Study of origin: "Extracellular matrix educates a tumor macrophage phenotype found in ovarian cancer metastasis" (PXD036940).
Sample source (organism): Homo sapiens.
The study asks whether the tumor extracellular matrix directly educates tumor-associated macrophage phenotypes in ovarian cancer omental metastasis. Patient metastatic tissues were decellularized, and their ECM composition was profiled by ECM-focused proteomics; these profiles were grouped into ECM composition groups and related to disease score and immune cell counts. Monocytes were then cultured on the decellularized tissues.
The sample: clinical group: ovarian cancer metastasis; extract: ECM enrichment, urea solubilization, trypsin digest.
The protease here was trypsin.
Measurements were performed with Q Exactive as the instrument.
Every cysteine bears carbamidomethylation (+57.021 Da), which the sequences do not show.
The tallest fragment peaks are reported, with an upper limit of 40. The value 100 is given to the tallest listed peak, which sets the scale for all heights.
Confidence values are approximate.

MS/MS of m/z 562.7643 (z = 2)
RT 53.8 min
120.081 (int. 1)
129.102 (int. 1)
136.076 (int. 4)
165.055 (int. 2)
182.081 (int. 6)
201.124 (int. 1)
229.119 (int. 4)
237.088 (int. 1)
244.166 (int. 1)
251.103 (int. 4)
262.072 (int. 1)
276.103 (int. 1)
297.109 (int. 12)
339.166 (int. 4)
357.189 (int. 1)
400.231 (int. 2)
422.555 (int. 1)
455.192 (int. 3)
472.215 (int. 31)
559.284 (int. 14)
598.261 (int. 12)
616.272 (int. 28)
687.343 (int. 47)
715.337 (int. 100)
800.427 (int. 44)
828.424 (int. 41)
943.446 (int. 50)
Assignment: RAEDGSVIDY
Reliability: 0.99
Other candidates: none close
Modifications: none | Molecular formula: C47H73N13O19 | Calculated mass: 1123.5146 Da | Intensity explained: 92% | Bonds covered: 6 of 9 | Specificity: one end was not made by the enzyme
Explained peaks:
120.081 (int. 1) = ?
129.102 (int. 1) = ?
136.076 (int. 4) = immonium Y
165.055 (int. 2) = ?
182.081 (int. 6) = y1
201.124 (int. 1) = int ID-CO
229.119 (int. 4) = int ID
237.088 (int. 1) = ?
244.166 (int. 1) = ?
251.103 (int. 4) = ?
262.072 (int. 1) = ?
276.103 (int. 1) = ?
297.109 (int. 12) = y2
339.166 (int. 4) = ?
357.189 (int. 1) = b3
400.231 (int. 2) = ?
422.555 (int. 1) = ?
455.192 (int. 3) = b4-NH3
472.215 (int. 31) = b4
559.284 (int. 14) = ?
598.261 (int. 12) = b6-H2O
616.272 (int. 28) = b6
687.343 (int. 47) = a7
715.337 (int. 100) = b7
800.427 (int. 44) = a8
828.424 (int. 41) = b8
943.446 (int. 50) = b9